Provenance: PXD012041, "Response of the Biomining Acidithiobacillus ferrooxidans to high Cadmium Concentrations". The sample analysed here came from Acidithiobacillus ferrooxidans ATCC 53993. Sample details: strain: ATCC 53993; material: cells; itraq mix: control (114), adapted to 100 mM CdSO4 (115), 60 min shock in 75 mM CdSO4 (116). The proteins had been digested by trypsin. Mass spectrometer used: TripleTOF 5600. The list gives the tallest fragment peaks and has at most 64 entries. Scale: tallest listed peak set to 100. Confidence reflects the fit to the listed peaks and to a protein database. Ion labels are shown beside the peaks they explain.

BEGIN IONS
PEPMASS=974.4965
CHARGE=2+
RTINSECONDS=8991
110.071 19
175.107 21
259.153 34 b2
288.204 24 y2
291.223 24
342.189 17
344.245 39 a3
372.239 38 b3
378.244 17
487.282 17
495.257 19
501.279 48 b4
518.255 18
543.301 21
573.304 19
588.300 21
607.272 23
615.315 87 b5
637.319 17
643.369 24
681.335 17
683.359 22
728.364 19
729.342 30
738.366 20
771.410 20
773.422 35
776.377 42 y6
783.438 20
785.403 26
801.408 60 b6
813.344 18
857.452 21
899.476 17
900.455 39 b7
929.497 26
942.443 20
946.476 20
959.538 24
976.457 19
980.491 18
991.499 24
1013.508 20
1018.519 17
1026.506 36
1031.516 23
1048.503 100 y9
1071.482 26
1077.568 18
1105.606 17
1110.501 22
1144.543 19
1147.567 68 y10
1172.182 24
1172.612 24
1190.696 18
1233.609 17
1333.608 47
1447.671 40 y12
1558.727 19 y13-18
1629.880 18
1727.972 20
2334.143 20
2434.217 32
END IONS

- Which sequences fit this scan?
  [iTRAQ4plex]-GGLENWVGNTPLC[Methylthio]ELR
Conf.: confident, 99%